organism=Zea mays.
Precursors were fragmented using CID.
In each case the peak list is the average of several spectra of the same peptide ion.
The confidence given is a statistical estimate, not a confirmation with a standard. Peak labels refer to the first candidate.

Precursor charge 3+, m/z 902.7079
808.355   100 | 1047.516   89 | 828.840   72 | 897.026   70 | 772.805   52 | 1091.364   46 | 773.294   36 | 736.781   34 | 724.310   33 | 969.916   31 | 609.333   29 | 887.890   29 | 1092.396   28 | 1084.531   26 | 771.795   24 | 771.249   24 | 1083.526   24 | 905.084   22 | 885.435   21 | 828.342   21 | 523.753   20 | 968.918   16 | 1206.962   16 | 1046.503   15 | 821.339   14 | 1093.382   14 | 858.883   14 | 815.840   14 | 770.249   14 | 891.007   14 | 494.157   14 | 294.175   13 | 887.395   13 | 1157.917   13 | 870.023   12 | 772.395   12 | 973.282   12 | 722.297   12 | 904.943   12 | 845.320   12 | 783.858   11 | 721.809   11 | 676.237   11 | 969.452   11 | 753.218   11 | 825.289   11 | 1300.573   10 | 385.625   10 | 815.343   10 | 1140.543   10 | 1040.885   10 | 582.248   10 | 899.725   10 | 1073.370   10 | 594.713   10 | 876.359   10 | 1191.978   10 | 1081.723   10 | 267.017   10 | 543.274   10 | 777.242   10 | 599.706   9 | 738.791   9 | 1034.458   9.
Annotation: 808.355 is y(14)^2, 897.026 is precursor-NH3^3, 1091.364 is b(9), 724.310 is y(12)^2, 1084.531 is y(9) 13C, 1083.526 is y(9), 885.435 is y(7), 968.918 is y(17)^2, 858.883 is y(15)^2, 770.249 is b(6), 294.175 is y(2), 887.395 is y(16)^2, 973.282 is b(8)-NH3, 969.452 is y(8)-NH3, 753.218 is b(6)-NH3, 1300.573 is y(11), 1140.543 is y(10), 1073.370 is b(9)-H2O, 1191.978 is y(21)^2
Best candidate: YC(cam)C(cam)TGQYGTPAM(ox)C(cam)GPTNYSQVFK, probability 99%
Mods: carbamidomethylation on C2, carbamidomethylation on C3, oxidation on M12 and carbamidomethylation on C13
Elemental formula: C115H168N30O38S4
Monoisotopic mass: 2705.1019 Da
Bonds covered: 11 of 22